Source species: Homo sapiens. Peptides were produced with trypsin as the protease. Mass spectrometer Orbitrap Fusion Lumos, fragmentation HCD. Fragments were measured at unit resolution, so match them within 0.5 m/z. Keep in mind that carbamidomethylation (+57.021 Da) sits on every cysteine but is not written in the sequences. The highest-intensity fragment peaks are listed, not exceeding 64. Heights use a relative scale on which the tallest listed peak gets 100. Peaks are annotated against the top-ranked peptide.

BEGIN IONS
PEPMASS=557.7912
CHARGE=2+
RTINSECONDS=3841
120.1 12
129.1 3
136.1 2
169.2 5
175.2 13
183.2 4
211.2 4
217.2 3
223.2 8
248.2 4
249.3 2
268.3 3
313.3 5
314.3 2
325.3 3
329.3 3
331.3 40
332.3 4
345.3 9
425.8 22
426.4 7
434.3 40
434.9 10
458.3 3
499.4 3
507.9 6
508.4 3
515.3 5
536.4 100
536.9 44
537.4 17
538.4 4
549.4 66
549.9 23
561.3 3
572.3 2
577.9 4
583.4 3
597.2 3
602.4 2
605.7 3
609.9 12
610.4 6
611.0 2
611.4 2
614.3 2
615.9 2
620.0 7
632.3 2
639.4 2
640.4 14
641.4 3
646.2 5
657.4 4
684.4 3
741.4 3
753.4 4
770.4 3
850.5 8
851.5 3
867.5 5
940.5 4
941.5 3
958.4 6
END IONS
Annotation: [(175.2, "y1 +R"), (331.3, "y2 +R"), (657.4, "y6"), (329.3, "y6^2"), (770.4, "y7 +L"), (867.5, "y8 +P"), (434.3, "y8^2"), (248.2, "b2 +[Carbamyl]-GF"), (345.3, "b3 +P"), (458.3, "b4 +L"), (515.3, "b5 +G"), (572.3, "b6 +G"), (940.5, "b9 +PDR"), (313.3, "y2-18"), (583.4, "y5-17"), (639.4, "y6-18"), (640.4, "y6-17"), (850.5, "y8-17"), (120.1, "immonium F"), (851.5, "y8-17+i"), (941.5, "b9+i")]
Leading candidate: [Carbamyl]-GFPLGGPDRR
Certainty: 0.90
Formula: C48H75N17O14; Calculated monoisotopic mass: 1113.5679 Da; Precursor error: -0.1 ppm; Intensity explained: 30%; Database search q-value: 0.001; Neutral mass: 1113.568 Da